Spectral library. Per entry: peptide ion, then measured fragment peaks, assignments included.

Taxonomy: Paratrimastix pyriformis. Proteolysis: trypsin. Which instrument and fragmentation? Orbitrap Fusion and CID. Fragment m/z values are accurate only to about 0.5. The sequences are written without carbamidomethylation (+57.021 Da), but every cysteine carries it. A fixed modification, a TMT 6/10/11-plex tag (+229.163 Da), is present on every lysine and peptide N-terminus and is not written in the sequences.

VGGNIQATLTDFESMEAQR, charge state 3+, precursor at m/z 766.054
303.3 [165] y2
335.8 [166] b5++
374.2 [328] y3
375.1 [98] y3 13C
399.9 [131] b6++
435.4 [178]
476.9 [528]
486.0 [353] b8++
493.2 [81]
503.3 [592] y4
504.3 [154] y4 13C
533.5 [999] b9-H2O++
542.5 [320] b9++
557.2 [175] b4 or y9++
584.0 [209] b10-H2O++
593.1 [502] b10++
607.2 [62] y10++
634.2 [283] y5
635.4 [117] y5 13C
641.5 [195] b11-H2O++
650.6 [251] b11++
670.3 [246] b5
671.4 [102] b5 13C
704.2 [64] y6-NH3
715.3 [65]
721.3 [524] y6
722.3 [213] y6 13C
723.7 [166]
724.4 [214]
754.5 [513]
779.6 [157] b13-H2O++
788.7 [299] b13++
798.4 [238] b6
799.5 [103] b6 13C
814.3 [69] y14++
823.0 [352] b14-H2O++
823.8 [120]
832.2 [368] b14++
833.3 [67]
850.4 [296] y7
851.4 [102]
869.5 [275] b7
870.5 [121]
888.8 [488]
897.6 [75] b15++
952.6 [164]
953.6 [211]
962.4 [379] b16++
970.6 [232] b8
971.6 [113] b8 13C
997.4 [259] y8
998.2 [496]
1062.1 [117]
1083.6 [245] b9
1084.8 [225]
1112.5 [235] y9
1113.5 [135] y9 13C
1184.7 [104] b10
1185.7 [81] b10 13C
1213.6 [275] y10
1214.7 [285]
1299.9 [113]
1300.8 [100]
1326.7 [65] y11
Match confidence: very strong

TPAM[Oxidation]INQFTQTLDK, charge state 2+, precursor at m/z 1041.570
331.3 [24] b1
376.3 [88] y1
499.2 [16]
557.5 [11]
590.0 [10]
604.3 [26] y3
759.3 [17]
816.5 [10]
821.7 [15]
833.6 [14]
844.3 [24]
876.7 [31] y13++
934.5 [39] y6
945.4 [13]
953.4 [18]
964.6 [11]
982.0 [17]
987.7 [53]
991.6 [14]
992.6 [10]
993.6 [24]
1000.8 [123]
1001.8 [14]
1002.6 [28]
1007.5 [15]
1009.1 [14]
1009.8 [999]
1011.7 [55]
1013.9 [15]
1014.6 [23]
1019.7 [36]
1020.9 [24]
1023.4 [13]
1024.2 [18]
1025.2 [13]
1032.6 [37] precursor-H2O++
1061.1 [15]
1065.4 [12]
1081.6 [30] y7
1148.5 [31] b8
1153.2 [17]
1162.0 [10]
1279.0 [14]
1323.9 [51] y9
1341.1 [10]
1436.8 [16]
1478.9 [18]
1519.7 [10]
1642.9 [34]
1643.8 [22]
1688.0 [22]
1690.8 [14]
1706.9 [40] b13
1751.9 [62] y13
1753.0 [10] y13 13C
1864.1 [10]
1927.2 [21]
Match confidence: very strong

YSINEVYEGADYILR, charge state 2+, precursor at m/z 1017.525
365.2 [90] a1
393.3 [189] b1
452.3 [126] a2
480.2 [321] b2
547.4 [103] y4-NH3
564.3 [999] y4
565.3 [405]
593.3 [110] b3
679.3 [90] y5
680.4 [112]
707.3 [166] b4
708.4 [105]
779.7 [103]
807.5 [454] y7
808.5 [514] a5
836.3 [547] b5
837.2 [274] b5 13C
917.8 [88]
919.9 [131]
924.6 [97]
935.5 [625] b6
936.6 [834] y8
939.4 [93]
971.3 [88]
974.1 [217]
994.2 [130]
996.0 [109]
999.3 [96]
1000.1 [251]
1008.8 [515] precursor-H2O++
1009.6 [275]
1098.4 [429] b7
1099.5 [683] y9
1100.6 [328] y9 13C
1171.7 [143]
1198.7 [161] y10
1199.7 [270]
1200.6 [101]
1210.6 [90] b8-NH3
1213.6 [180]
1227.6 [245] b8
1228.6 [342]
1328.7 [242]
1356.8 [131]
1394.9 [87]
1441.9 [206] y12
1442.8 [267]
1470.8 [561] b11
1471.8 [957]
1473.0 [122]
1555.8 [158]
1634.8 [131]
1641.9 [215] y14
1642.9 [467]
1643.9 [182]
1705.7 [92]
1747.8 [88]
1805.9 [160]
1861.0 [136]
1877.1 [290]
1878.0 [196]
1878.9 [95]
1879.9 [157]
1881.0 [106]
Match confidence: very strong

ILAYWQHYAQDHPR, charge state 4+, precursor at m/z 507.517
159.1 [146] W immonium
175.0 [74] y1
205.3 [107] y3++
248.2 [66]
272.3 [284] y2
273.1 [67]
298.2 [81]
300.9 [126]
341.9 [112] y8+++
343.2 [78] b1
362.4 [106] y6++
373.0 [79]
376.3 [215]
378.8 [144]
409.3 [351] y3
435.4 [85]
438.5 [95]
440.9 [246]
443.9 [303] y7++
446.7 [225] y10+++
450.5 [83]
456.1 [202]
476.1 [85]
477.3 [154]
479.7 [89]
486.2 [284]
489.2 [103]
490.2 [183]
494.6 [72]
495.5 [103]
496.4 [68]
498.7 [999]
501.1 [340] y11+++
524.2 [132] y4
527.4 [628] b3
528.4 [95] b3 13C
558.2 [88]
567.7 [631]
571.2 [161] b7++
573.0 [77]
573.8 [71]
576.7 [460] y9++
580.5 [68]
586.0 [158]
615.2 [186]
638.3 [428]
652.2 [182] y5
653.2 [135]
660.4 [149]
669.1 [170]
669.8 [357] y10++
671.3 [98]
688.1 [80]
688.8 [130] b9++
690.4 [716] b4
691.5 [230] b4 13C
723.4 [105] y6
751.3 [92] y11++
752.4 [74]
809.7 [171]
810.4 [148] b11++
876.4 [77] b5
886.4 [121] y7
1004.5 [83] b6
Match confidence: very strong